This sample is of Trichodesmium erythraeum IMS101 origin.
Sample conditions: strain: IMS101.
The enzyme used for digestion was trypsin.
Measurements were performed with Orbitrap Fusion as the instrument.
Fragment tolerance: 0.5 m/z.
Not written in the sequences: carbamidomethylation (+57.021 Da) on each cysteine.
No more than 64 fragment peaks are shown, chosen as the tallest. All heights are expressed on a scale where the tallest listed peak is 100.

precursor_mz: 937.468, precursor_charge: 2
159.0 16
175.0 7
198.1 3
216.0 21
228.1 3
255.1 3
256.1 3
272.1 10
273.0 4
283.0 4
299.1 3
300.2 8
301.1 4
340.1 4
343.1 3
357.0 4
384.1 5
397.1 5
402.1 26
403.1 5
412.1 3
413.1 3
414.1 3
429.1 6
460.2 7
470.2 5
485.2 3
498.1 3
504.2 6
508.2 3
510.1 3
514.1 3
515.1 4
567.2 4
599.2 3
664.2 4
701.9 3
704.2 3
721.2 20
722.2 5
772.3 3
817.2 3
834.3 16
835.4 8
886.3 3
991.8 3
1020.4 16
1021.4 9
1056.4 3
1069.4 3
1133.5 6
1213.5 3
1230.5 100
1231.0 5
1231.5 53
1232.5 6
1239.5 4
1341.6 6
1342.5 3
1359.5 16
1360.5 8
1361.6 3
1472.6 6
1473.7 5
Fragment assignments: 1230.5 (y10); 402.1 (b3); 216.0 (b2); 721.2 (y6); 1359.5 (y11); 834.3 (y7); 1020.4 (y8); 159.0 (imm(W)); 1021.4 (y8 iso1); 1360.5 (y11 iso1); 835.4 (y7 iso1); 175.0 (y1); 1341.6 (y11-H2O); 504.2 (y4); 1133.5 (y9); 1472.6 (y12); 1473.7 (y12 iso1); 384.1 (b3-H2O); 403.1 (b3 iso1); 722.2 (y6 iso1); 515.1 (b4); 567.2 (y9 2+); 664.2 (y5); 704.2 (y6-NH3); 498.1 (b4-NH3); 198.1 (b2-H2O); 1213.5 (y10-NH3); 817.2 (y7-NH3)
Peptide: TNWLEPLWLGCSIER 99%
Calculated monoisotopic mass: 1872.9193 Da | Intensity explained: 63% | Bonds covered: 11 of 14 | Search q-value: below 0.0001 | Source protein: Hydrogen:quinone oxidoreductase (Tery_3368, Q10Z54) | Position in protein: 199-213 | Species: Trichodesmium erythraeum | Precursor neutral mass: 1872.921 Da | Order not shown by the fragments: T1-N2, S12-E14